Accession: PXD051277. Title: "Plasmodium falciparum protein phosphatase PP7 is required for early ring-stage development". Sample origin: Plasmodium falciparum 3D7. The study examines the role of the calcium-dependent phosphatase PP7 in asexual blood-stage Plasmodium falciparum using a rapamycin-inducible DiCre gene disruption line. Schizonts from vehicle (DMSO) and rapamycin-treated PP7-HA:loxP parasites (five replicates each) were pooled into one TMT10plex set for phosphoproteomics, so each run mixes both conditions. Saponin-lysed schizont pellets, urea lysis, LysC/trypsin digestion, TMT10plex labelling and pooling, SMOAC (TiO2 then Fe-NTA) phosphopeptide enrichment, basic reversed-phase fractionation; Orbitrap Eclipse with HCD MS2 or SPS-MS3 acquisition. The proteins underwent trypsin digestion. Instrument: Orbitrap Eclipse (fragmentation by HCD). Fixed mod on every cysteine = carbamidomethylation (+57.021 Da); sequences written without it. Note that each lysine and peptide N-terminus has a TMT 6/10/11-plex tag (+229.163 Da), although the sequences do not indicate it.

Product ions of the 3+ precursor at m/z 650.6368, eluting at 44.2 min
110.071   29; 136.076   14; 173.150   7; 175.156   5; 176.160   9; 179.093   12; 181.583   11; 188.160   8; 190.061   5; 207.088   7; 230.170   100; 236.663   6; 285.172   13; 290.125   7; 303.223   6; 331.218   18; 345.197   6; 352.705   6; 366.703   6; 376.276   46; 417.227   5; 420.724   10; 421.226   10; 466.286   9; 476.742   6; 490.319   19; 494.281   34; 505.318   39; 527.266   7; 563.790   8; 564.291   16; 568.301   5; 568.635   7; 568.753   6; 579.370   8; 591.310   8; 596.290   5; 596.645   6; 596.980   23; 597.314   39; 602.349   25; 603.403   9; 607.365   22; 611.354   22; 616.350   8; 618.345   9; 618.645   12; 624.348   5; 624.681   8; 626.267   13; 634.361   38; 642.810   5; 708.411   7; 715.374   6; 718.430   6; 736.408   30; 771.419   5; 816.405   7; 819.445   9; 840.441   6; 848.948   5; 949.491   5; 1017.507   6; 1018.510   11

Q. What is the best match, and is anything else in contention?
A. {"TYIEM[Oxidation]ES[Phospho]HEEK": 0.99}

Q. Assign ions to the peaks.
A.
230.170  tag ion
376.276  y1
505.318  y2
634.361  y3
494.281  b2
736.408  b4
110.071  immonium H
607.365  b3
331.218  b1
136.076  immonium Y
421.226  y5-H3PO4²⁺ iso1
420.724  y5-H3PO4²⁺
819.445  b5-CH4SO
466.286  a2
579.370  a3
616.350  y3-H2O
708.411  a4
840.441  y5-H3PO4
303.223  a1
771.419  y4

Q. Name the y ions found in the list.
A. y1, y2, y3 and y4.

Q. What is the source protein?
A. Coatomer subunit delta (PF3D7_1134800, Q8II16), residues 133 to 143.

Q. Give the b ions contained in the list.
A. b1, b2, b3 and b4.